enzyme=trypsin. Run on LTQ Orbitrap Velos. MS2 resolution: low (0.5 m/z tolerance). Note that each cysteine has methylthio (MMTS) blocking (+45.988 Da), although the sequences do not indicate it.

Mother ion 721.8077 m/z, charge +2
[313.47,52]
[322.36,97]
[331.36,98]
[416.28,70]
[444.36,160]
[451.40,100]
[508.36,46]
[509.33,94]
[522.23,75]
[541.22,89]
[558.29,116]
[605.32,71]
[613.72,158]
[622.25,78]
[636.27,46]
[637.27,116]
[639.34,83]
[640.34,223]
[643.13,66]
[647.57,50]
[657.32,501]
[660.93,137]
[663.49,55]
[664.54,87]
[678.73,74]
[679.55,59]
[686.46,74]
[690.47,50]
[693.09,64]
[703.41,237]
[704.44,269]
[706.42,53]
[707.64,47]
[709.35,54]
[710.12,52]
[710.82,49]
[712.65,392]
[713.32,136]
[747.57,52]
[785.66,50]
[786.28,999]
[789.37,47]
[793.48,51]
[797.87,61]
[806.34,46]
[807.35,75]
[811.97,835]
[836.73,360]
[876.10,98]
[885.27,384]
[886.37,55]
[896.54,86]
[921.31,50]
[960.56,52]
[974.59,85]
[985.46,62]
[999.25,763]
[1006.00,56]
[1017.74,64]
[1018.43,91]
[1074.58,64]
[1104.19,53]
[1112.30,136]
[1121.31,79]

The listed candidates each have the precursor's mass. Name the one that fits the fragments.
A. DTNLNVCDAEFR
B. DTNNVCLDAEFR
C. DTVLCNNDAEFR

Option A. Matched fragment ions of the b and y series: 17 for A, 12 for B and 9 for C.

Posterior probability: 99%
Assigned peaks: 322.36 [y2+]; 331.36 [b3+]; 416.28 [a4+]; 444.36 [b4+]; 451.40 [y3+]; 522.23 [y4+]; 541.22 [b5-NH3+]; 558.29 [b5+]; 613.72 [y10++]; 637.27 [y5+]; 639.34 [b6-H2O+]; 640.34 [b6-NH3+]; 657.32 [b6+]; 664.54 [y11++]; 712.65 [precursor-H2O++]; 786.28 [y6+]; 789.37 [b7-NH3+]; 806.34 [b7+]; 885.27 [y7+]; 886.37 [y7+ isotope]; 921.31 [b8+]; 999.25 [y8+]; 1112.30 [y9+]; 1121.31 [b10+]